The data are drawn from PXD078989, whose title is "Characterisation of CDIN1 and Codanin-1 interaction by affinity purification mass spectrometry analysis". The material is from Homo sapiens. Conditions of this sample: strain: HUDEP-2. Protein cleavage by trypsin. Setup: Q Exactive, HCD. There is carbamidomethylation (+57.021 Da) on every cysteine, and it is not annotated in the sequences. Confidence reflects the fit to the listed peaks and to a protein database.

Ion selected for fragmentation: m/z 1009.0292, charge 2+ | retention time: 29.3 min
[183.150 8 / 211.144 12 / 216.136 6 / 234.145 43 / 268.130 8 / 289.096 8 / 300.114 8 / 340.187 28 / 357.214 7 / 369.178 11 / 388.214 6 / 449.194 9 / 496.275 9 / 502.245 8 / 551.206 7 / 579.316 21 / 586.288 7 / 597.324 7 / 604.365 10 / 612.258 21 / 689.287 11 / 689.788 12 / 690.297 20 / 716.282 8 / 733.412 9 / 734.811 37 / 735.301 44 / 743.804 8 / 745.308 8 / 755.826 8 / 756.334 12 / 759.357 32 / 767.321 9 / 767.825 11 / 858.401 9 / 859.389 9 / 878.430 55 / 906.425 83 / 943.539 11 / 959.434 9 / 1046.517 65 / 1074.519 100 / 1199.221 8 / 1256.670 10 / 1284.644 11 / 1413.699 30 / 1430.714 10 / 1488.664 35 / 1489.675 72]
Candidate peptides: {"CRVNSAAFPAPIEK(fo)TISK": "30%", "CRVNSAAFPAPIEKT(fo)ISK": "10%"}
Positional isomers that this scan does not fully resolve.
Peaks accounted for (best match):
- 234.145: y2 +SK
- 604.365: y5 +K(fo)TI
- 733.412: y6 +E
- 943.539: y8 +PI
- 759.357: b7
- 906.425: b8 +F
- 502.245: b9++ +P
- 1074.519: b10 +A
- 586.288: b11++ +P
- 1284.644: b12 +I
- 1413.699: b13 +E
- 216.136: y2-H2O
- 300.114: b2-NH3
- 388.214: a3
- 878.430: a8
- 1046.517: a10
- 340.187: int(PIE)
- 496.275: int(PIEK(fo))
- 597.324: int(PIEK(fo)T)